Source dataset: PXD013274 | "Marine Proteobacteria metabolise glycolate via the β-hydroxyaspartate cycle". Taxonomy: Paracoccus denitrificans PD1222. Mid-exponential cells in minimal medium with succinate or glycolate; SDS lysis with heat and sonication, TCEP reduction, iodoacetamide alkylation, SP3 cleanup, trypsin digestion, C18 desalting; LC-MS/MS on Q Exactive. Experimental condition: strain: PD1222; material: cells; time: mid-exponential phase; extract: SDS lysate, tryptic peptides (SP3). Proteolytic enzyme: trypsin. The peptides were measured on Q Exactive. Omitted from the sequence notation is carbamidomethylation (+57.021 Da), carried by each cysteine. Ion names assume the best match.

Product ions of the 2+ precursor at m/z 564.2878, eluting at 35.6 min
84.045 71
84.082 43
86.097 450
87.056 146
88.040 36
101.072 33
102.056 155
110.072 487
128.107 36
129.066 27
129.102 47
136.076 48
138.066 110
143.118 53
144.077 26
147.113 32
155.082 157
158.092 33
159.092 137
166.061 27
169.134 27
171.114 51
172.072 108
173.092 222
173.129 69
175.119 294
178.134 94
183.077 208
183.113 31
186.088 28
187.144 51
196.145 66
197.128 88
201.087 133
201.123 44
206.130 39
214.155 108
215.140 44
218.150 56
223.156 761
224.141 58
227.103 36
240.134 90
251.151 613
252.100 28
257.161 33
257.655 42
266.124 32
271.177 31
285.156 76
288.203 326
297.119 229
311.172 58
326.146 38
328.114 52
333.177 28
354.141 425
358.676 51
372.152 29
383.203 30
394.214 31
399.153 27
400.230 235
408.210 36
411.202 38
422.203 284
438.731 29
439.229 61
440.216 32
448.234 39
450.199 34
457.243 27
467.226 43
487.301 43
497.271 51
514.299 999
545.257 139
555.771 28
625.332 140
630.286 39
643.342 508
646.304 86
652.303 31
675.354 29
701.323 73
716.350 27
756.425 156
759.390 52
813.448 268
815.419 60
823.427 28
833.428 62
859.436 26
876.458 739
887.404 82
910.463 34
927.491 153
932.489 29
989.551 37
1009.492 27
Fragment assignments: 84.045 -> immonium E-H2O, 86.097 -> immonium L/I, 87.056 -> immonium N, 102.056 -> a1, 143.118 -> GL-CO internal, 144.077 -> NG-CO internal, 158.092 -> y1-NH3, 171.114 -> GL internal, 172.072 -> NG internal, 173.092 -> a2, 175.119 -> y1, 183.077 -> b2-H2O, 186.088 -> AN internal, 201.087 -> b2, 227.103 -> EP internal, 271.177 -> y2-NH3, 285.156 -> NGL internal, 288.203 -> y2, 297.119 -> b3-H2O, 354.141 -> b4-H2O, 372.152 -> b4, 467.226 -> b5-H2O, 497.271 -> y4-NH3, 514.299 -> y4, 555.771 -> precursor-NH3++, 625.332 -> y5-H2O, 643.342 -> y5, 756.425 -> y6, 813.448 -> y7, 910.463 -> y8-NH3, 927.491 -> y8
Best candidate: EANGLEPEIR
Conf.: near certain
Close rivals: none
Share of listed intensity explained: 47%; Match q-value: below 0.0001; Protein's organism: Paracoccus denitrificans; Order not shown by the fragments: E1-A2, P7-E8
Probably co-isolated: VPGGHVGAGTVLTPDDAK/3 at m/z 564.30, with 147.113 -> y1, 197.128 -> b2, 218.150 -> y2, 311.172 -> b4, 333.177 -> y3, 448.234 -> b5, 545.257 -> y5, 646.304 -> y6, 675.354 -> b8, 759.390 -> y7, 833.428 -> b10